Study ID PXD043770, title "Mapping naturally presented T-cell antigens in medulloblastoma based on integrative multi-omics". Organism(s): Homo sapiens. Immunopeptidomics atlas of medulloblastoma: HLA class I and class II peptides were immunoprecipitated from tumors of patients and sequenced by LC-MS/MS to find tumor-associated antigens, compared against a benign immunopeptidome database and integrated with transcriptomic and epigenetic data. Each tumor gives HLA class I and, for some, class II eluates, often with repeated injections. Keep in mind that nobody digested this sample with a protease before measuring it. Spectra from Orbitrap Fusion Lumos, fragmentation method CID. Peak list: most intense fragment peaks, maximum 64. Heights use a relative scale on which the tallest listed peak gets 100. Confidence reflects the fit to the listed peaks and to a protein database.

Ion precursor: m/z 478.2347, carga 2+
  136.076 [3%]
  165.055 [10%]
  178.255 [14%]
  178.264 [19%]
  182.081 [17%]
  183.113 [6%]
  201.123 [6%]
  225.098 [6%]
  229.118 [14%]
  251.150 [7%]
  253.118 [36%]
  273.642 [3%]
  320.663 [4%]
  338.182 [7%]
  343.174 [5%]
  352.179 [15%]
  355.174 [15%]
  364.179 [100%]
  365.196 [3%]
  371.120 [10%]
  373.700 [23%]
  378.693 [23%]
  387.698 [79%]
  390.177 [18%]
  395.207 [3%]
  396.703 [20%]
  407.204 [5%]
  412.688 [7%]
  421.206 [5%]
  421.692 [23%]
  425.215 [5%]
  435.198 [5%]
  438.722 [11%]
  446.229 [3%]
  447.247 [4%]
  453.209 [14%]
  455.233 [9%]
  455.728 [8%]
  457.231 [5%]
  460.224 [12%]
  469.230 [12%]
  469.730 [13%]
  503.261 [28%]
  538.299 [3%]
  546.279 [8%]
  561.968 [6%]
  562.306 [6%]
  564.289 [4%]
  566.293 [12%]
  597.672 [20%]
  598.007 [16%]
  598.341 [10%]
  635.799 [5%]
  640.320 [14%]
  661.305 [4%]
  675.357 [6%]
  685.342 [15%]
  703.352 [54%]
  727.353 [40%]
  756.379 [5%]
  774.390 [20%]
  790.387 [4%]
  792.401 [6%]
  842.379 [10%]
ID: LDSHIHAY [99%]
Mods: none | Molecular formula: C43H62N12O13 | Backbone bonds with an ion: 7 of 7 | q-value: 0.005 | Species: Homo sapiens | Precursor neutral mass: 954.455 Da | Order not fixed by the main ion series: none
Explained peaks:
y(6)^2: 364.179
b(7)^2: 387.698
b(6): 703.352
y(6): 727.353
y(2): 253.118
y(4): 503.261
y(7)^2: 421.692
b(7)-18^2: 378.693
b(7): 774.390
y(3): 390.177
y(1): 182.081
b(6)^2: 352.179
b(6)-18: 685.342
y(6)-18^2: 355.174
y(5): 640.320
b(4): 453.209
b(2): 229.118
precursor-18^2 M+1: 469.730
b(5): 566.293
precursor-18^2: 469.230
y(7): 842.379
int(SHI): 338.182
int(HI): 251.150
y(7)-18^2: 412.688
a(6): 675.357
int(SH): 225.098
a(2): 201.123
b(4)-18: 435.198
b(6)-18^2: 343.174
b(7)-18: 756.379
a(4): 425.215
y(5)^2: 320.663
immonium Y: 136.076
a(5): 538.299